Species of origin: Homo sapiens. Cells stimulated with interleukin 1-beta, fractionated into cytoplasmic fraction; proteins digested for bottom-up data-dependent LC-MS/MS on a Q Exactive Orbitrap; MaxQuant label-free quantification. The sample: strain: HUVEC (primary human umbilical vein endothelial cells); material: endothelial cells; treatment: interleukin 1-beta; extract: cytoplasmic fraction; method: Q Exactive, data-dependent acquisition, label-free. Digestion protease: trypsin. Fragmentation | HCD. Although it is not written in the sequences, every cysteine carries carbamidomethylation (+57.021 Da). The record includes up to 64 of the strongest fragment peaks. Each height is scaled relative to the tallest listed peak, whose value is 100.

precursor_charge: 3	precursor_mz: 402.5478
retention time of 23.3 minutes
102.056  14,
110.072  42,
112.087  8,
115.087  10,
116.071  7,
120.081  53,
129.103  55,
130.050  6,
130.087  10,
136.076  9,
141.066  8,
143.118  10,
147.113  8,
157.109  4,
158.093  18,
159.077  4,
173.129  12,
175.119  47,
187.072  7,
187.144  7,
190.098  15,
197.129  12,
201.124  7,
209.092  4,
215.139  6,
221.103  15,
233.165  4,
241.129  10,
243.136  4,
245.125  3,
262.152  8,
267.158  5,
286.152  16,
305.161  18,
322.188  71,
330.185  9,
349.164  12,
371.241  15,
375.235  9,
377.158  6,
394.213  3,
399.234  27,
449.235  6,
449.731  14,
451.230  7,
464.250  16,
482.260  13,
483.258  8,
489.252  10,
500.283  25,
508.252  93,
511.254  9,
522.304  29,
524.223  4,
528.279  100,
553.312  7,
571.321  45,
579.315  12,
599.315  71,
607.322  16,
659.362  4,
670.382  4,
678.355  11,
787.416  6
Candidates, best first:
  RELEAVGEFR [very high]
Formula: C52H84N16O17
Theoretical neutral mass: 1204.6200 Da
Precursor error: +1.3 ppm
Intensity explained: 61%
Backbone bonds with an ion: 8 of 9
Observed mass: 1204.622 Da
Fragment assignments:
102.056  14 (E immonium),
110.072  42 (unknown),
112.087  8 (R-17 immonium),
115.087  10 (unknown),
116.071  7 (unknown),
120.081  53 (F immonium),
129.103  55 (unknown),
130.050  6 (unknown),
130.087  10 (unknown),
136.076  9 (unknown),
141.066  8 (unknown),
143.118  10 (unknown),
147.113  8 (unknown),
157.109  4 (y1-18),
158.093  18 (y1-17),
159.077  4 (internal-GE-28),
173.129  12 (unknown),
175.119  47 (y1),
187.072  7 (internal-GE),
187.144  7 (unknown),
190.098  15 (unknown),
197.129  12 (unknown),
201.124  7 (unknown),
209.092  4 (unknown),
215.139  6 (internal-EL-28),
221.103  15 (unknown),
233.165  4 (unknown),
241.129  10 (unknown),
243.136  4 (internal-EL),
245.125  3 (unknown),
262.152  8 (unknown),
267.158  5 (unknown),
286.152  16 (b2),
305.161  18 (y2-17),
322.188  71 (y2),
330.185  9 (unknown),
349.164  12 (unknown),
371.241  15 (a3),
375.235  9 (unknown),
377.158  6 (unknown),
394.213  3 (unknown),
399.234  27 (b3),
449.235  6 (unknown),
449.731  14 (unknown),
451.230  7 (y3),
464.250  16 (unknown),
482.260  13 (unknown),
483.258  8 (unknown),
489.252  10 (unknown),
500.283  25 (a4),
508.252  93 (y4),
511.254  9 (b4-17),
522.304  29 (unknown),
524.223  4 (unknown),
528.279  100 (b4),
553.312  7 (unknown),
571.321  45 (a5),
579.315  12 (unknown),
599.315  71 (b5),
607.322  16 (y5),
659.362  4 (unknown),
670.382  4 (unknown),
678.355  11 (y6),
787.416  6 (unknown)